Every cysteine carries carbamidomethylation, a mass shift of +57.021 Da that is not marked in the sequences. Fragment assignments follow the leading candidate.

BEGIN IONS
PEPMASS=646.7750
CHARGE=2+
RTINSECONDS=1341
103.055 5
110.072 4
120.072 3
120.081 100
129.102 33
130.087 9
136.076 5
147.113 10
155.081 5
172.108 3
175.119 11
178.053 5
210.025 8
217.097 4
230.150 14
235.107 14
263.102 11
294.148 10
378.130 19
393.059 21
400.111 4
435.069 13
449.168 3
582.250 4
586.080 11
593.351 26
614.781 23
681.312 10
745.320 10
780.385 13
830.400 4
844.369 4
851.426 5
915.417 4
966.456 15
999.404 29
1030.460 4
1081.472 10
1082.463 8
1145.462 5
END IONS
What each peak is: 147.113: y1; 294.148: y2; 745.320: y6; 844.369: y7; 915.417: y8; 1030.460: y9; 1145.462: y10; 263.102: b2; 378.130: b3; 449.168: b4; 999.404: b9; 129.102: y1-H2O; 130.087: y1-NH3; 230.150: y2-CH4SO; 582.250: y5-CH4SO; 780.385: y7-CH4SO; 851.426: y8-CH4SO; 966.456: y9-CH4SO; 1081.472: y10-CH4SO; 235.107: a2; 614.781: precursor-CH4SO 2+; 120.081: imm(F)
Putative peptide: FDDAVVQSDM[+15.9949]K plus a sodium ion in place of a proton (+21.982 Da), site not determined
Confidence: high
Other candidates: n/a
From protein: Heat shock cognate 71 kDa protein (HSPA8, P11142); Residues: 78-88; Precursor neutral mass: 1291.535 Da

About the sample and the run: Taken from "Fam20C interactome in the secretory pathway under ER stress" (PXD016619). This one is from Homo sapiens. Sample conditions: strain: HepG2; material: cells; genotype: FLAG-tagged Fam20C overexpression; extract: anti-FLAG immunoprecipitation, in-gel digest. Proteins were proteolysed with trypsin. Acquisition details: instrument Q Exactive, fragmentation HCD.